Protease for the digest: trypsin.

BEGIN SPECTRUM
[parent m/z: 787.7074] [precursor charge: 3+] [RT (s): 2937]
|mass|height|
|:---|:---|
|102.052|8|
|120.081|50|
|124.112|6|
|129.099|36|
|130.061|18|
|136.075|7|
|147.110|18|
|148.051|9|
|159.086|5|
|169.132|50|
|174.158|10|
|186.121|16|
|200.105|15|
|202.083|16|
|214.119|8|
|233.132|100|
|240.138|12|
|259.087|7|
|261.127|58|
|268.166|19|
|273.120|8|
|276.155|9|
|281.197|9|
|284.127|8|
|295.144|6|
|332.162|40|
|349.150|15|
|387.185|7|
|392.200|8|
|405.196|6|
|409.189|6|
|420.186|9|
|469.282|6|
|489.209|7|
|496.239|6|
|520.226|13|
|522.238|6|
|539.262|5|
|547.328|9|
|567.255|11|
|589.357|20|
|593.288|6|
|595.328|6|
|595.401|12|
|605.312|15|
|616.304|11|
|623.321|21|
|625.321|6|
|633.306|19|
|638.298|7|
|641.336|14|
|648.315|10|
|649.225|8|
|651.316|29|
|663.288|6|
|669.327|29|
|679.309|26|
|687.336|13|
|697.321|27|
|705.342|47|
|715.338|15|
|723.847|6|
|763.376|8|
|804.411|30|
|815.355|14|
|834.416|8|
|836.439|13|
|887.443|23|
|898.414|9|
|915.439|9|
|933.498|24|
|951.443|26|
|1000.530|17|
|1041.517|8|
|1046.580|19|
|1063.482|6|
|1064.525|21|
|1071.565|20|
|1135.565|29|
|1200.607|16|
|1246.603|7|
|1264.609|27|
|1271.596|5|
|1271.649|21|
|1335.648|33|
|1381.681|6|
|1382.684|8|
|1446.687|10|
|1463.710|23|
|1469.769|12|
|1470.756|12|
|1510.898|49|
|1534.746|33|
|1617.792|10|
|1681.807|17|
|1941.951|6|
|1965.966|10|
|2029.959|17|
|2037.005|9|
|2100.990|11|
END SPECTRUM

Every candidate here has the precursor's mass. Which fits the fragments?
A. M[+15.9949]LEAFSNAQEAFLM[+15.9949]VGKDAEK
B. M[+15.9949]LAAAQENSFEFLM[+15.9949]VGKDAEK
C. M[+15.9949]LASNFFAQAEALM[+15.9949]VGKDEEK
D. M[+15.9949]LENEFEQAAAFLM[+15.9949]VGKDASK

Chosen: C (M[+15.9949]LASNFFAQAEALM[+15.9949]VGKDEEK). The b and y ions that match come to 4 for A, 6 for B, 20 for C and 3 for D.

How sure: very high
Identified fragments: y1 = 147.110; y2 = 276.155; y3 = 405.196; y4 = 520.226; y5 = 648.315; y6 = 705.342; y7 = 804.411; y8 = 951.443; y9 = 1064.525; y10 = 1135.565; y11 = 1264.609; y12 = 1335.648; y13 = 1463.710; y14 = 1534.746; y15 = 1681.807; y18 = 2029.959; y19 = 2100.990; b2 = 261.127; b3 = 332.162; b8 = 898.414; y3-H2O = 387.185; y6-H2O = 687.336; y8-CH4SO = 887.443; y9-CH4SO = 1000.530; y10-CH4SO = 1071.565; y11-CH4SO = 1200.607; y11-H2O = 1246.603; y12-CH4SO = 1271.649; y13-NH3 = 1446.687; y13-NH3 2+ = 723.847; y18-CH4SO = 1965.966; b3-CH4SO = 268.166; b6-CH4SO = 616.304; b6-NH3 = 663.288; b7-CH4SO = 763.376; b8-CH4SO = 834.416; a2 = 233.132; internal AQ = 200.105; internal SN = 202.083; internal ASN = 273.120; internal FF = 295.144; internal SNF = 349.150; internal NFF = 409.189; internal ASNF = 420.186; F immonium = 120.081